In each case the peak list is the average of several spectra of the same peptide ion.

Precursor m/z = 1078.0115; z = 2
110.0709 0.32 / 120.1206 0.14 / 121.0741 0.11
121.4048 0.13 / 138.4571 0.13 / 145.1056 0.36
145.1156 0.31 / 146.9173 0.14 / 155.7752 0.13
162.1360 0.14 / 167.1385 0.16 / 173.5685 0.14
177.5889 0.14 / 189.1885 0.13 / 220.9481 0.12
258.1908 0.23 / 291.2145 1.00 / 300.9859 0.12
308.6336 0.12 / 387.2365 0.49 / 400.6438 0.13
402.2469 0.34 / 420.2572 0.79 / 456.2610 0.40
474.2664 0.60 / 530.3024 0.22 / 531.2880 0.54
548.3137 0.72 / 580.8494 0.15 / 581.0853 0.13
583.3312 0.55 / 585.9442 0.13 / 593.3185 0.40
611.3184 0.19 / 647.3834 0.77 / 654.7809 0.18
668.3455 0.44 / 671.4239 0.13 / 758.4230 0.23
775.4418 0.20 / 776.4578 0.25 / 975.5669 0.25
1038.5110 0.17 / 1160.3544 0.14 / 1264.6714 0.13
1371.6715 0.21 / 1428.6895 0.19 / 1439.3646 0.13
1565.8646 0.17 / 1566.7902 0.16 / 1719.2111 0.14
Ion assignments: 291.2145 = y1+ +K(itraq4), 420.2572 = y2+ +E, 548.3137 = y3+ +Q, 647.3834 = y4+ +V, 775.4418 = y5+ +Q, 975.5669 = y7+ +SL, 258.1908 = b1+ +(itraq4)-L, 387.2365 = b2+ +E, 474.2664 = b3+ +S, 611.3184 = b4+ +H, 668.3455 = b5+ +G, 402.2469 = y2-H2O+, 530.3024 = y3-H2O+, 531.2880 = y3-NH3+, 758.4230 = y5-NH3+, 456.2610 = b3-H2O+, 593.3185 = b4-H2O+, 583.3312 = a4+, 110.0709 = H immonium, 145.1056 = tag ion
Call: (itraq4)-LESHGSS(ph)EESLQVQEK(itraq4) (prob. 0.55) / (itraq4)-LESHGS(ph)SEESLQVQEK(itraq4) (prob. 0.40)
The site of the modification is ambiguous.
Source protein: Versican core protein (Vcan, Q62059)

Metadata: Sample: Mus musculus. Precursors were fragmented using HCD.